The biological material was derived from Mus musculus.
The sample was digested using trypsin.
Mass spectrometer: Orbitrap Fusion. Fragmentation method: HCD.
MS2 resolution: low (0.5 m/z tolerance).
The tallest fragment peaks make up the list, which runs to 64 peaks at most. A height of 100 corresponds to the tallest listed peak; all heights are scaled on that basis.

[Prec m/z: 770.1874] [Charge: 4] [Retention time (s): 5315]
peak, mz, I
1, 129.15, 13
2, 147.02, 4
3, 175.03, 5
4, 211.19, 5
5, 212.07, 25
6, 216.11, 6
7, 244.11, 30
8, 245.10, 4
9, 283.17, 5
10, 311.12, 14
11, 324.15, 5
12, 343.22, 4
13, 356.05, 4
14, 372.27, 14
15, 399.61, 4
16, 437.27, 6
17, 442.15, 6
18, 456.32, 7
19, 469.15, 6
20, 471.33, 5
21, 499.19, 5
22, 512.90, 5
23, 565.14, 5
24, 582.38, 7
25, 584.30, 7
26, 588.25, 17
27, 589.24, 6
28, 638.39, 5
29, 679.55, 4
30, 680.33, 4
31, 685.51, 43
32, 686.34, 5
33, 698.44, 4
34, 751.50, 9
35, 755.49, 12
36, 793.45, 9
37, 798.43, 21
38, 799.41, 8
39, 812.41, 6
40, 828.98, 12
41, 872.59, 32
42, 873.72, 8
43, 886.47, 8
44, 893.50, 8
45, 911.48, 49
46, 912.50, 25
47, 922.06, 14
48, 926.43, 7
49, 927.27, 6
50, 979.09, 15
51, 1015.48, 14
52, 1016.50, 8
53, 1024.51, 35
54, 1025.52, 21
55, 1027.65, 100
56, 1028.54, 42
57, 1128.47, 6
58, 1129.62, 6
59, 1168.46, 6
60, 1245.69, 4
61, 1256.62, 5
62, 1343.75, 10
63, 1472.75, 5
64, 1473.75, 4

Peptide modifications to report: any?
No reportable modification.

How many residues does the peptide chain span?
29 residues in total.

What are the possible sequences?
SSVSKVPLLLPNVSALESQIEMGNIVKPK (prob. 99%)

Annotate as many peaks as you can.
129.15 y1-H2O, 175.03 b2, 244.11 y2, 372.27 y3, 399.61 b8++, 456.32 b9++, 471.33 y4, 512.90 b10++, 584.30 y5, 588.25 b6, 589.24 b6 iso1, 685.51 y19+++ or b7, 698.44 y6, 755.49 y7, 793.45 y14++, 798.43 b8, 799.41 b8 iso1, 828.98 y15++, 872.59 y16++, 886.47 y8, 893.50 b9-H2O, 911.48 b9 or b18++, 922.06 y17++, 979.09 y18++, 1015.48 y9, 1016.50 y9 iso1, 1024.51 b10, 1025.52 b10 iso1, 1027.65 y19++, 1128.47 y10, 1245.69 y23++, 1256.62 y11, 1343.75 y12, 1472.75 y13, 1473.75 y13 iso1

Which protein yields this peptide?
Reticulon-4 (Rtn4, Q99P72), residues 913 to 941.

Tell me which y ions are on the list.
y2, y3, y4, y5, y6, y7, y8, y9, y10, y11, y12, y13, y14, y15, y16, y17, y18, y19 and y23.

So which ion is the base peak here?
At m/z 1027.65: y19++, corresponding to the last 19 residues (PNVSALESQIEMGNIVKPK), charge 2+.

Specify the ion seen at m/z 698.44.
At m/z 698.44 the ion is y6, which denotes the last 6 residues (NIVKPK), charge 1+.